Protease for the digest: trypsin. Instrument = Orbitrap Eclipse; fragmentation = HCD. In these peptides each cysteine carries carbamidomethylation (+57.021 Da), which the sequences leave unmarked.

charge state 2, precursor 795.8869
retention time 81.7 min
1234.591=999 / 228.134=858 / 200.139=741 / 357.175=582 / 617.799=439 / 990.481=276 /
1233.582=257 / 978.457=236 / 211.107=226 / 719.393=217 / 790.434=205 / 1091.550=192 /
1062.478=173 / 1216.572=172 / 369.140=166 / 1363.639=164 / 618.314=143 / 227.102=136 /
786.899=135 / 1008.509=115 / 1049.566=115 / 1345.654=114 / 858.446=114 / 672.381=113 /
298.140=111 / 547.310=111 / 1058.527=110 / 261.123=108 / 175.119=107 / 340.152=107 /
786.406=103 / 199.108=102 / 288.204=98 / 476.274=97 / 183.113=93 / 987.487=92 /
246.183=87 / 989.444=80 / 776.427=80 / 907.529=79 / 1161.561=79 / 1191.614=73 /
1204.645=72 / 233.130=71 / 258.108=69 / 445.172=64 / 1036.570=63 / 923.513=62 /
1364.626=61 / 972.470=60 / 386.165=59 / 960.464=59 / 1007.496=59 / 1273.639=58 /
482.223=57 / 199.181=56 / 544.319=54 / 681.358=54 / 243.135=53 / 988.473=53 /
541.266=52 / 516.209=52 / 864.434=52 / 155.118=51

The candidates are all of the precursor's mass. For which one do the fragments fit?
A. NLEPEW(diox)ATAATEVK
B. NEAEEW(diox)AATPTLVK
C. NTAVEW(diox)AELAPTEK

A. The number of matched b and y ions is 12 for A, 1 for B and 1 for C.

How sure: good, 90%
Marked peaks:
* 199.108 = internal EP-CO
* 200.139 = a2
* 211.107 = b2-NH3
* 227.102 = internal EP
* 228.134 = b2
* 243.135 = internal LE
* 246.183 = y2
* 340.152 = b3-NH3
* 357.175 = b3
* 445.172 = internal PEW(diox)
* 476.274 = y4
* 516.209 = internal PEW(diox)A
* 547.310 = y5
* 617.799 = y11(2+)
* 719.393 = y7
* 790.434 = y8
* 990.481 = y9-H2O
* 1008.509 = y9
* 1216.572 = b11
* 1234.591 = y11
* 1345.654 = y12-H2O
* 1363.639 = y12